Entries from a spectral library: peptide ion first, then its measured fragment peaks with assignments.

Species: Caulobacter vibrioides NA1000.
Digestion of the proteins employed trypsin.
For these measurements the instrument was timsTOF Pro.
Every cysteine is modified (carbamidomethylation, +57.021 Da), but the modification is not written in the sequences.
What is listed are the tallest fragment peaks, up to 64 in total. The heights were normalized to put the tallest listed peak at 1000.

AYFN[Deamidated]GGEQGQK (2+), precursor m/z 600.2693
278.074|50, 283.146|59, 317.161|90, 324.174|62, 332.189|57 <y3>, 337.155|62, 355.128|61, 366.141|56, 378.657|108, 382.172|49 <b3>
384.662|97, 390.170|62, 397.164|83, 409.685|188 <y8++>, 426.121|57, 429.209|91, 436.189|53, 441.697|84, 443.158|126, 443.239|50
460.251|80 <y4>, 469.125|73, 471.212|68, 496.612|61, 497.117|84, 523.179|72, 558.242|62, 559.844|64, 570.252|73, 573.149|56
575.236|51, 589.294|101 <y5>, 592.254|86, 595.596|64, 618.045|61, 629.293|56 <y6-NH3>, 646.294|108, 646.316|204 <y6>, 663.333|58, 668.244|45
686.759|50, 690.371|84, 696.781|73, 703.337|467 <y7>, 714.338|154, 731.342|57, 752.295|60, 756.314|97, 778.308|50, 800.355|127 <y8-H2O>
800.402|59, 818.369|1000 <y8>, 826.211|64, 843.341|60, 911.428|50, 948.409|53 <y9-NH3>, 965.426|528, 965.436|913 <y9>, 968.419|47, 969.424|60
972.405|59, 987.450|57, 1128.479|54 <y10>, 1161.514|51
Probability: 0.99